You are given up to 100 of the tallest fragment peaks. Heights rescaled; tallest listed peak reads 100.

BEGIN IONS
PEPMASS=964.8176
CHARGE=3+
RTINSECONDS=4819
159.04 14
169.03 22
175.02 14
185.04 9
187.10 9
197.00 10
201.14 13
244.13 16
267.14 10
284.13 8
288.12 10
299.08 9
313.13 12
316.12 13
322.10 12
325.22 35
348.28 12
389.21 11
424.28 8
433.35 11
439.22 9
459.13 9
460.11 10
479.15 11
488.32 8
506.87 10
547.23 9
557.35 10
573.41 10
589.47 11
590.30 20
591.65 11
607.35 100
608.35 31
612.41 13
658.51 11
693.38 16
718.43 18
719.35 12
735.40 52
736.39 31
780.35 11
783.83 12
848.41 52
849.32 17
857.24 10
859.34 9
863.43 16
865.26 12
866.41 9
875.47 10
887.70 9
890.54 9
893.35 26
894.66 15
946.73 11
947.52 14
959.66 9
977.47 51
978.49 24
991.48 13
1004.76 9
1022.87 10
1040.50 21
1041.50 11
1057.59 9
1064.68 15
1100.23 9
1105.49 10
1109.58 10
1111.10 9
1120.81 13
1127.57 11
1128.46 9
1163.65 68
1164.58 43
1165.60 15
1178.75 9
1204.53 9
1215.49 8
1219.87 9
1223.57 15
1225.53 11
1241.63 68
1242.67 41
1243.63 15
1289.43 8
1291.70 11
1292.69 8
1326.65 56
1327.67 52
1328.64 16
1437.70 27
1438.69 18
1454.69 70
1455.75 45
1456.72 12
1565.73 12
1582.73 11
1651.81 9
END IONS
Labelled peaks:
175.02,y1 +R
322.10,y2 +F
607.35,y5 +PST
735.40,y6 +Q
848.41,y7 +I
977.47,y8 +E
1163.65,y9 +W
1326.65,y10 +Y
1454.69,y11 +Q
1100.23,y18++
693.38,b7
780.35,b8 +S
1040.50,b10 +LF
1127.57,b11 +S
1241.63,b12 +N
1437.70,b14 +PV
1565.73,b15 +Q
865.26,b16++ +Y
590.30,y5-NH3
875.47,b9-H2O
1109.58,b11-H2O
1223.57,b12-H2O
612.41,b12-H2O++
159.04,immonium W
608.35,y5 iso1
736.39,y6 iso1
849.32,y7 iso1
978.49,y8 iso1
1041.50,b10 iso1
1128.46,b11 iso1
1164.58,y9 iso1
1242.67,b12 iso1
1327.67,y10 iso1
1438.69,b14 iso1
1455.75,y11 iso1
Peptide call: KASYSGVSLFSNPVQYWEIQPSTFR selected as M+1
Confidence: moderate, 80%
Not ruled out: KASYSGVSLFSNPVQ[+0.9840]YWEIQPSTFR [very weak, 5%]
Protein: Decorin (DCN, P07585); Location: 321-345; Organism: Homo sapiens; Precursor neutral mass: 2891.431 Da (M+1 peak)

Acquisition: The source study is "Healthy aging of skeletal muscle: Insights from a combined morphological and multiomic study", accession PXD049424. The origin of the sample is Homo sapiens. Label-free proteomic profiling of healthy human skeletal muscle biopsies from two groups, to describe molecular differences in muscle under physiological conditions. The proteomes of the two groups were compared as part of a combined morphological, transcriptomic and proteomic study. Conditions of this sample: material: skeletal muscle biopsy; clinical group: healthy (no neuromuscular disorder); extract: whole tissue protein lysate, tryptic digest. Digested with trypsin. Peptides were fragmented with HCD and the spectra were recorded on Orbitrap Fusion Lumos. Fragment tolerance: 0.5 m/z.